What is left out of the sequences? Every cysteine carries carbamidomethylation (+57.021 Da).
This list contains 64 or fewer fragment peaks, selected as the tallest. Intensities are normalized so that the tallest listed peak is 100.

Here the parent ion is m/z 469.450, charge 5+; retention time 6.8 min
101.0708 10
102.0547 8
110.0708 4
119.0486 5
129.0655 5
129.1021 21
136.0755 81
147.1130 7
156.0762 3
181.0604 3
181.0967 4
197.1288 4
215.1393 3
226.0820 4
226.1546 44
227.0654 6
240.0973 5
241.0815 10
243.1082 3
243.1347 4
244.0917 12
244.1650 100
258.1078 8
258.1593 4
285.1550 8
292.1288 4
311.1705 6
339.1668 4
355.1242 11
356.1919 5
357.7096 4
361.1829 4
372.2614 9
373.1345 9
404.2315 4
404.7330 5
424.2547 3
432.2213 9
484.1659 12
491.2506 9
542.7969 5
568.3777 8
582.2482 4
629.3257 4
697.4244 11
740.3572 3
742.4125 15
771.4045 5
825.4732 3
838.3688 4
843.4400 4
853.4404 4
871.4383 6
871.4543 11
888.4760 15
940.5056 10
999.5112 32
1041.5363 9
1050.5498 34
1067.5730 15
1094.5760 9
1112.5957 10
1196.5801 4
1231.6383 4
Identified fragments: 147.11 is y(1), 244.17 is y(2), 372.26 is y(3), 568.38 is y(5), 697.42 is y(6), 825.47 is y(7), 940.51 is y(8), 1231.64 is y(10), 129.10 is b(2)(2+), 629.33 is b(5), 742.41 is b(6), 871.45 is b(7), 999.51 is b(8), 1112.60 is b(9), 226.15 is y(2)-18, 404.73 is y(7)-17(2+), 853.44 is b(7)-18, 491.25 is b(8)-18(2+), 1094.58 is b(9)-18, 1041.54 is b(17)-18(2+), 197.13 is int(VP), 215.14 is int(EL-28), 226.08 is int(NE-18), 240.10 is int(EQ-18), 243.13 is int(EL), 244.09 is int(NE), 258.11 is int(EQ), 292.13 is int(YQ), 355.12 is int(NEE-18), 373.13 is int(NEE), 101.07 is Imm-Q, 102.05 is Imm-E, 136.08 is Imm-Y
Call: KKNEELEQLYQDQEVPKPK
Probability: 99%
PTMs: none
Chemical formula: C103H167N27O35
Calculated monoisotopic mass: 2342.2118 Da
Matched intensity: 71%
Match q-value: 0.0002

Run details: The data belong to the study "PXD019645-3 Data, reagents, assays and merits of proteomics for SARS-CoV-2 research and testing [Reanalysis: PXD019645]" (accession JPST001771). The study provides deep proteomes of cell line models used in SARS-CoV-2 research (Calu-3, Caco-2, ACE2-transfected A549, Vero E6) and follows proteome changes upon SARS-CoV-2 infection of Vero E6 cells. It also builds spectral libraries for DIA and PRM assays of viral proteins. Experimental condition: material: cells. The proteins had been digested by trypsin. Data acquired on Orbitrap Fusion Lumos.